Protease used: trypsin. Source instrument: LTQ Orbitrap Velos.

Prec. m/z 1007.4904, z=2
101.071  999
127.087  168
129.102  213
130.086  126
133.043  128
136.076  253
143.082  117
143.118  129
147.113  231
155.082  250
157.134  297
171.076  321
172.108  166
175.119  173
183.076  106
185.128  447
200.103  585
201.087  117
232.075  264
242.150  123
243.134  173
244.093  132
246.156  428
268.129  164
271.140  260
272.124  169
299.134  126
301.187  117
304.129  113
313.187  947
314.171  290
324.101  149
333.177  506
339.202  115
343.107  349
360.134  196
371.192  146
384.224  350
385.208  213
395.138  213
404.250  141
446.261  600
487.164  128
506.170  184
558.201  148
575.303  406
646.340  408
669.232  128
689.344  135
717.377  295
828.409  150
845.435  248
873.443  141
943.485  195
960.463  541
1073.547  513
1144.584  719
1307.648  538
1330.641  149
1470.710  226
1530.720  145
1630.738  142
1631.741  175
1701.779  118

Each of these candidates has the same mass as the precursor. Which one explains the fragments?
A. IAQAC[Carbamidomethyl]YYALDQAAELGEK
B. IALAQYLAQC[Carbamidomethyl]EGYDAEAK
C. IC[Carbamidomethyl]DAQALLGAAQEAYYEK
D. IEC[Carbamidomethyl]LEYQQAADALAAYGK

Candidate A. Ion types: b and y; matched: 17 for A, 2 for B, 1 for C and 2 for D.

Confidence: fairly confident
Fragment assignments: {"147.11": "y(1)", "333.18": "y(3)", "446.26": "y(4)", "575.30": "y(5)", "646.34": "y(6)", "717.38": "y(7)", "845.44": "y(8)", "960.46": "y(9)", "1073.55": "y(10)", "1144.58": "y(11)", "1307.65": "y(12)", "1470.71": "y(13)", "1630.74": "y(14)", "1701.78": "y(15)", "185.13": "b(2)", "313.19": "b(3)", "384.22": "b(4)", "129.10": "y(1)-H2O", "130.09": "y(1)-NH3", "828.41": "y(8)-NH3", "157.13": "a(2)", "143.08": "internal AA", "172.11": "internal AQ-CO", "183.08": "internal AE-H2O", "200.10": "internal AQ", "201.09": "internal AE", "232.08": "internal AC[Carbamidomethyl]", "243.13": "internal EL", "244.09": "internal DQ", "271.14": "internal AQA", "272.12": "internal AAE", "314.17": "internal AEL", "324.10": "internal C[Carbamidomethyl]Y", "360.13": "internal QAC[Carbamidomethyl]", "371.19": "internal AELG", "385.21": "internal AAEL", "395.14": "internal AC[Carbamidomethyl]Y", "487.16": "internal C[Carbamidomethyl]YY", "558.20": "internal AC[Carbamidomethyl]YY", "101.07": "immonium Q", "133.04": "immonium C(cam)", "136.08": "immonium Y", "1631.74": "y(14) iso1"}